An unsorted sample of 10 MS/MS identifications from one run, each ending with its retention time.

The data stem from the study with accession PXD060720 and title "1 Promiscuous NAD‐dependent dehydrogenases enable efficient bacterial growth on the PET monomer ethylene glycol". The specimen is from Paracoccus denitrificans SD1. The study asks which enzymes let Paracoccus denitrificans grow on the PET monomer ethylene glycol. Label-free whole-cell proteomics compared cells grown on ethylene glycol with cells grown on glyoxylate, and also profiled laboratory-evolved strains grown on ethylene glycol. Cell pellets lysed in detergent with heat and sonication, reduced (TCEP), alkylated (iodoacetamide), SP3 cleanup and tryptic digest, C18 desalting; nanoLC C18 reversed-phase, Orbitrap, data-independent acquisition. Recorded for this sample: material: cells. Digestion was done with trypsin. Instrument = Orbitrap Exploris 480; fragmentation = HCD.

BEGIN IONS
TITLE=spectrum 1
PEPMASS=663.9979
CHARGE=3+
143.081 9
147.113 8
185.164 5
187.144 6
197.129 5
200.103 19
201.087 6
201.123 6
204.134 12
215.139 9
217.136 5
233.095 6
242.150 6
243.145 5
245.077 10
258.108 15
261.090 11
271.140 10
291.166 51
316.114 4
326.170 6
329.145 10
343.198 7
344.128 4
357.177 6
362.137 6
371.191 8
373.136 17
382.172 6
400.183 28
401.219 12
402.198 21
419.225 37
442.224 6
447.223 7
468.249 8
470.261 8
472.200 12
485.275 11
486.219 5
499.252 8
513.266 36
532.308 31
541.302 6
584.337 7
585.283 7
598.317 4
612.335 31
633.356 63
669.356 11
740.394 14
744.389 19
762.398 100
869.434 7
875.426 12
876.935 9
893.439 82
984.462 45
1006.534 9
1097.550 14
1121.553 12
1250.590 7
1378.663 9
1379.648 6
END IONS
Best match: AAGAEIVGAEDLMETIQSGK
Est. probability: 0.99
Ions assigned:
m/z 147.11: y1
m/z 204.13: y2
m/z 291.17: y3
m/z 419.23: y4
m/z 532.31: y5
m/z 633.36: y6
m/z 762.40: y7
m/z 893.44: y8
m/z 447.22: y8 2+
m/z 1121.55: y10
m/z 1250.59: y11
m/z 1378.66: y13
m/z 143.08: b2
m/z 200.10: b3
m/z 271.14: b4
m/z 400.18: b5
m/z 513.27: b6
m/z 612.34: b7
m/z 669.36: b8
m/z 740.39: b9
m/z 869.43: b10
m/z 984.46: b11
m/z 1097.55: b12
m/z 402.20: y4-NH3
m/z 744.39: y7-H2O
m/z 875.43: y8-H2O
m/z 382.17: b5-H2O
m/z 243.15: a4
m/z 485.28: a6
m/z 584.34: a7
m/z 187.14: int(TI-CO)
m/z 197.13: int(TI-H2O)
m/z 201.09: int(AE)
m/z 215.14: int(TI)
m/z 233.10: int(ME-CO)
m/z 242.15: int(IQ)
m/z 245.08: int(ED)
m/z 258.11: int(GAE)
m/z 261.09: int(ME)
m/z 316.11: int(AED)
m/z 329.15: int(AGAE)
m/z 343.20: int(TIQ)
m/z 344.13: int(MET-H2O)
m/z 357.18: int(VGAE)
m/z 362.14: int(MET)
m/z 371.19: int(GAEI)
m/z 373.14: int(GAED)
RT (min): 87.9

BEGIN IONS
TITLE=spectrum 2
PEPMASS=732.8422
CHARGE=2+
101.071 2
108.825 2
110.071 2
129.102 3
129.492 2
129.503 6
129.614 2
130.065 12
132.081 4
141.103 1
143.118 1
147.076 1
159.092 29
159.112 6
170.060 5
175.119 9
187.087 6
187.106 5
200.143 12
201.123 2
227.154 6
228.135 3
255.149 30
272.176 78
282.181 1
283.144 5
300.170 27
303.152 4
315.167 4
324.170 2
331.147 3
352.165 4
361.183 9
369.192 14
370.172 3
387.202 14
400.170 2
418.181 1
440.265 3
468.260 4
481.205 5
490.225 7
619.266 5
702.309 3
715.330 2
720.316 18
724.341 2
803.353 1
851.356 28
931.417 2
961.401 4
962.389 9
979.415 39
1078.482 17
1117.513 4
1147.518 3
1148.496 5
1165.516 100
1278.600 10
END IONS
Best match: WLSVQMTEEGER
Est. probability: 0.99
Ions assigned:
m/z 175.12: y1
m/z 361.18: y3
m/z 490.23: y4
m/z 619.27: y5
m/z 720.32: y6
m/z 851.36: y7
m/z 979.42: y8
m/z 1078.48: y9
m/z 1165.52: y10
m/z 1278.60: y11
m/z 300.17: b2
m/z 387.20: b3
m/z 702.31: y6-H2O
m/z 961.40: y8-H2O
m/z 962.39: y8-NH3
m/z 481.21: y8-H2O 2+
m/z 1148.50: y10-NH3
m/z 369.19: b3-H2O
m/z 468.26: b4-H2O
m/z 272.18: a2
m/z 159.11: int(SV-CO)
m/z 187.11: int(SV)
m/z 201.12: int(LS)
m/z 228.14: int(VQ)
m/z 315.17: int(SVQ)
m/z 101.07: Q immonium
m/z 159.09: W immonium
RT (min): 53.1

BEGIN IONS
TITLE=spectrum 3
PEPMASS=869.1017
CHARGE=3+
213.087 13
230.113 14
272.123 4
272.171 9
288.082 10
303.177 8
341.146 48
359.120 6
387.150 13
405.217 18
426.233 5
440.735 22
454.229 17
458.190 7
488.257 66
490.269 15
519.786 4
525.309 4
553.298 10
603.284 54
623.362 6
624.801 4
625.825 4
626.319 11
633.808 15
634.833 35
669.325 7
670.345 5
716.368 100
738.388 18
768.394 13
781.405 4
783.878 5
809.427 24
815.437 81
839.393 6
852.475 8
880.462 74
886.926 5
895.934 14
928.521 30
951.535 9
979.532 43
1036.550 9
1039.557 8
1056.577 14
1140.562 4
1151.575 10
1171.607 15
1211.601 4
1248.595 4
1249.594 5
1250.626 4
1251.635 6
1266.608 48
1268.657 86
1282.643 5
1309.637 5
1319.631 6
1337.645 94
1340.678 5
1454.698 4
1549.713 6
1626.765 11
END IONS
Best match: RPIQGADAAVGDDAPDQLVLDGQQR
Est. probability: 0.99
Ions assigned:
m/z 303.18: y2
m/z 488.26: y4
m/z 603.28: y5
m/z 716.37: y6
m/z 815.44: y7
m/z 928.52: y8
m/z 1056.58: y9
m/z 1171.61: y10
m/z 1268.66: y11
m/z 634.83: y11 2+
m/z 670.35: y12 2+
m/z 1626.77: y15
m/z 623.36: b6
m/z 738.39: b7
m/z 809.43: b8
m/z 405.22: b8 2+
m/z 880.46: b9
m/z 440.74: b9 2+
m/z 979.53: b10
m/z 490.27: b10 2+
m/z 1036.55: b11
m/z 1151.58: b12
m/z 1266.61: b13
m/z 633.81: b13 2+
m/z 1337.65: b14
m/z 669.33: b14 2+
m/z 1549.71: b16
m/z 839.39: b17 2+
m/z 895.93: b18 2+
m/z 1039.56: y9-NH3
m/z 519.79: y9-H2O 2+
m/z 1251.64: y11-NH3
m/z 625.83: y11-H2O 2+
m/z 626.32: y11-NH3 2+
m/z 1248.60: b13-H2O
m/z 624.80: b13-H2O 2+
m/z 1319.63: b14-H2O
m/z 886.93: b18-H2O 2+
m/z 951.54: a10
m/z 213.09: int(PD)
m/z 272.12: int(VGD)
m/z 288.08: int(GDD)
m/z 341.15: int(PDQ)
m/z 359.12: int(GDDA)
m/z 387.15: int(VGDD)
m/z 454.23: int(PDQL)
m/z 553.30: int(PDQLV)
m/z 1249.59: b13-H2O isotope
RT (min): 51.9

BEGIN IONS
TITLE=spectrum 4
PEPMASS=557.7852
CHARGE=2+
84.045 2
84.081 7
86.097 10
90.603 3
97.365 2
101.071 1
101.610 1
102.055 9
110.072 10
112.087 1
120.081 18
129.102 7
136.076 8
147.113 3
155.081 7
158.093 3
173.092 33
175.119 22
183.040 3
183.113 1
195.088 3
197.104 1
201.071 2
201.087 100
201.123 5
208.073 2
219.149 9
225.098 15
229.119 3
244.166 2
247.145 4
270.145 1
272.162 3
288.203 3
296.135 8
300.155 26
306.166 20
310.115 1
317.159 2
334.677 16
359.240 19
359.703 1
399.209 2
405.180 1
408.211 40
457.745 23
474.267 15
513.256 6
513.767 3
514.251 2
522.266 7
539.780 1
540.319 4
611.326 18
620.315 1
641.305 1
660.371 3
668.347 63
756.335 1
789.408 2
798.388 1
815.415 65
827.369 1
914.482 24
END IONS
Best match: AEVFGHDALR
Est. probability: 0.99
Ions assigned:
m/z 175.12: y1
m/z 288.20: y2
m/z 359.24: y3
m/z 474.27: y4
m/z 611.33: y5
m/z 306.17: y5 2+
m/z 668.35: y6
m/z 334.68: y6 2+
m/z 815.42: y7
m/z 408.21: y7 2+
m/z 914.48: y8
m/z 457.75: y8 2+
m/z 522.27: y9 2+
m/z 201.09: b2
m/z 300.16: b3
m/z 641.31: b6
m/z 756.34: b7
m/z 827.37: b8
m/z 158.09: y1-NH3
m/z 798.39: y7-NH3
m/z 399.21: y7-H2O 2+
m/z 513.26: y9-H2O 2+
m/z 405.18: b8-H2O 2+
m/z 173.09: a2
m/z 272.16: a3
m/z 195.09: int(GH)
m/z 201.12: int(EV-CO)
m/z 219.15: int(VF-CO)
m/z 229.12: int(EV)
m/z 247.15: int(VF)
m/z 310.12: int(GHD)
m/z 84.05: E-H2O immonium
m/z 86.10: L/I immonium
m/z 102.06: E immonium
m/z 110.07: H immonium
m/z 112.09: R-NH3 immonium
m/z 120.08: F immonium
RT (min): 30.2

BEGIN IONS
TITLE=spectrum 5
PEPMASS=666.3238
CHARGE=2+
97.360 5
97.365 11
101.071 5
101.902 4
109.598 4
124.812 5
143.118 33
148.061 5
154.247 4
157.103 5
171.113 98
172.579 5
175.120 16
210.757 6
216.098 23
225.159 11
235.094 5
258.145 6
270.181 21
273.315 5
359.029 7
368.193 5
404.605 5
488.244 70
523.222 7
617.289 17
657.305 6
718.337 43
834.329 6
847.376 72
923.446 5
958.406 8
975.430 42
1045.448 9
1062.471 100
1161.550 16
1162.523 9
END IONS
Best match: VAVSQETEPTDR
Est. probability: 0.99
Ions assigned:
m/z 175.12: y1
m/z 488.24: y4
m/z 617.29: y5
m/z 718.34: y6
m/z 847.38: y7
m/z 975.43: y8
m/z 1062.47: y9
m/z 1161.55: y10
m/z 171.11: b2
m/z 270.18: b3
m/z 958.41: y8-NH3
m/z 1045.45: y9-NH3
m/z 523.22: y9-NH3 2+
m/z 923.45: b9-H2O
m/z 143.12: a2
m/z 216.10: int(SQ)
m/z 258.15: int(AVS)
m/z 101.07: Q immonium
RT (min): 15.3

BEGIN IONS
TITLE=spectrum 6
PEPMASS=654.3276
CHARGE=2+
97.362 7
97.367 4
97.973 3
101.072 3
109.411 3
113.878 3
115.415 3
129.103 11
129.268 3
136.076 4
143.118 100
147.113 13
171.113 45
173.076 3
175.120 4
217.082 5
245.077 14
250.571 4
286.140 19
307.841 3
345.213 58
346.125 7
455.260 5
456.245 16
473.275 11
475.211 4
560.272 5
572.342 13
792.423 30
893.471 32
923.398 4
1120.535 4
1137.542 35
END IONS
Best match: AVDETGYVQPTK
Est. probability: 0.99
Ions assigned:
m/z 147.11: y1
m/z 345.21: y3
m/z 473.28: y4
m/z 572.34: y5
m/z 792.42: y7
m/z 893.47: y8
m/z 1137.54: y10
m/z 171.11: b2
m/z 286.14: b3
m/z 129.10: y1-H2O
m/z 455.26: y4-H2O
m/z 456.25: y4-NH3
m/z 560.27: y10-H2O 2+
m/z 143.12: a2
m/z 217.08: int(DE-CO)
m/z 245.08: int(DE)
m/z 346.13: int(DET)
m/z 101.07: Q immonium
m/z 136.08: Y immonium
RT (min): 21.4

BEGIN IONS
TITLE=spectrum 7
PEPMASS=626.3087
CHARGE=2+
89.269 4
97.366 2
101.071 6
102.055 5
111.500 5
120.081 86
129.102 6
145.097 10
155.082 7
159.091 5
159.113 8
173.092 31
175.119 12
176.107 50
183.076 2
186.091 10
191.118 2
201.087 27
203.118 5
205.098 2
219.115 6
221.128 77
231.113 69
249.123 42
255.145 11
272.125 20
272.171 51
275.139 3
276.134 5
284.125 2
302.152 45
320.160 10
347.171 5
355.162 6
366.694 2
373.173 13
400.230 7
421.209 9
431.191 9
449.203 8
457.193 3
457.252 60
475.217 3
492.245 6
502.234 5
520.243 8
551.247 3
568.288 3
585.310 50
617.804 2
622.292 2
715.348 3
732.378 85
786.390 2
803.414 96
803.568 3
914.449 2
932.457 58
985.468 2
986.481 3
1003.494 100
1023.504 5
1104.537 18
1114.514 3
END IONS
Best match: FTAEAFQGQPR
Est. probability: 0.99
Ions assigned:
m/z 175.12: y1
m/z 272.17: y2
m/z 400.23: y3
m/z 457.25: y4
m/z 585.31: y5
m/z 732.38: y6
m/z 366.69: y6 2+
m/z 803.41: y7
m/z 932.46: y8
m/z 1003.49: y9
m/z 1104.54: y10
m/z 249.12: b2
m/z 320.16: b3
m/z 449.20: b4
m/z 520.24: b5
m/z 255.15: y2-NH3
m/z 568.29: y5-NH3
m/z 715.35: y6-NH3
m/z 786.39: y7-NH3
m/z 914.45: y8-H2O
m/z 231.11: b2-H2O
m/z 302.15: b3-H2O
m/z 431.19: b4-H2O
m/z 502.23: b5-H2O
m/z 221.13: a2
m/z 421.21: a4
m/z 492.25: a5
m/z 145.10: int(TA-CO)
m/z 155.08: int(TA-H2O)
m/z 173.09: int(TA)
m/z 183.08: int(AE-H2O)
m/z 201.09: int(AE)
m/z 272.13: int(AEA)
m/z 276.13: int(FQ)
m/z 347.17: int(AFQ)
m/z 373.17: int(TAEA)
m/z 101.07: Q immonium
m/z 102.06: E immonium
m/z 120.08: F immonium
RT (min): 34.9

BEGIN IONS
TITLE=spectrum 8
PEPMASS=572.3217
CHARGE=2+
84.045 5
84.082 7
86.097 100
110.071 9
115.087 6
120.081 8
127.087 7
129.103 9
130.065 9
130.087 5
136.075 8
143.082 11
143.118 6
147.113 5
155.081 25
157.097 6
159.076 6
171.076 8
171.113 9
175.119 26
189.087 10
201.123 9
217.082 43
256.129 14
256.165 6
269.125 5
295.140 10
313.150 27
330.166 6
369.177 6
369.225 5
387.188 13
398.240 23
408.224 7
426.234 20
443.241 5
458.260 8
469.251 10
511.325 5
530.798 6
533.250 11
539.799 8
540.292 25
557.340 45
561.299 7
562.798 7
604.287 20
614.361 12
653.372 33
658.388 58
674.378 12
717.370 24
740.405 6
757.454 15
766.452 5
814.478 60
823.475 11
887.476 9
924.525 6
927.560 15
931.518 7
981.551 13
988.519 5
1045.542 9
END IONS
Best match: TDLGVTPTALR
Est. probability: 0.99
Ions assigned:
m/z 175.12: y1
m/z 557.34: y5
m/z 658.39: y6
m/z 757.45: y7
m/z 814.48: y8
m/z 927.56: y9
m/z 217.08: b2
m/z 330.17: b3
m/z 387.19: b4
m/z 369.18: b4-H2O
m/z 189.09: a2
m/z 129.10: int(GV-CO)
m/z 143.12: int(LG-CO)
m/z 157.10: int(GV)
m/z 171.11: int(LG)
m/z 201.12: int(VT)
m/z 86.10: L/I immonium
RT (min): 44.6

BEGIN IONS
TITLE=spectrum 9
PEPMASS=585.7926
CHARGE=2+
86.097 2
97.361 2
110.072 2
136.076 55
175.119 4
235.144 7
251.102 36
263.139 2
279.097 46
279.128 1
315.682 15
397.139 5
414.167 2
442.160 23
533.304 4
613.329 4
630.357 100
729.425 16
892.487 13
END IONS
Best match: DYYVPGSLTR
Est. probability: 0.99
Ions assigned:
m/z 175.12: y1
m/z 533.30: y5
m/z 630.36: y6
m/z 315.68: y6 2+
m/z 729.43: y7
m/z 892.49: y8
m/z 279.10: b2
m/z 442.16: b3
m/z 613.33: y6-NH3
m/z 251.10: a2
m/z 414.17: a3
m/z 235.14: int(YV-CO)
m/z 263.14: int(YV)
m/z 86.10: L/I immonium
m/z 136.08: Y immonium
RT (min): 45.0

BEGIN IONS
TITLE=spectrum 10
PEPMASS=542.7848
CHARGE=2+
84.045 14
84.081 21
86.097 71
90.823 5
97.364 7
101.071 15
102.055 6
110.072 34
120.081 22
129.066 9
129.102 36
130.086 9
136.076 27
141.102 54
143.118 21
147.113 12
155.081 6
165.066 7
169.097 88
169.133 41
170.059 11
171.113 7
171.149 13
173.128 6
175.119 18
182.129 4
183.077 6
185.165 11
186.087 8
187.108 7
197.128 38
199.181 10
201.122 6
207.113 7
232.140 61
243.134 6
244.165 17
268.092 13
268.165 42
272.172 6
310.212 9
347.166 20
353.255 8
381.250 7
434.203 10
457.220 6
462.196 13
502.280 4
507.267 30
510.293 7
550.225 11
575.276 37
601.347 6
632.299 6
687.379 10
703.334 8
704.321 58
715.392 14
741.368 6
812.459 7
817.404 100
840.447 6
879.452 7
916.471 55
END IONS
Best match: APVLELDDGR
Est. probability: 0.99
Ions assigned:
m/z 175.12: y1
m/z 232.14: y2
m/z 347.17: y3
m/z 462.20: y4
m/z 575.28: y5
m/z 704.32: y6
m/z 817.40: y7
m/z 916.47: y8
m/z 507.27: y9 2+
m/z 169.10: b2
m/z 268.17: b3
m/z 381.25: b4
m/z 510.29: b5
m/z 141.10: a2
m/z 353.26: a4
m/z 169.13: int(PV-CO)
m/z 197.13: int(PV)
m/z 243.13: int(LE)
m/z 310.21: int(PVL)
m/z 84.05: E-H2O immonium
m/z 86.10: L/I immonium
m/z 102.06: E immonium
RT (min): 41.4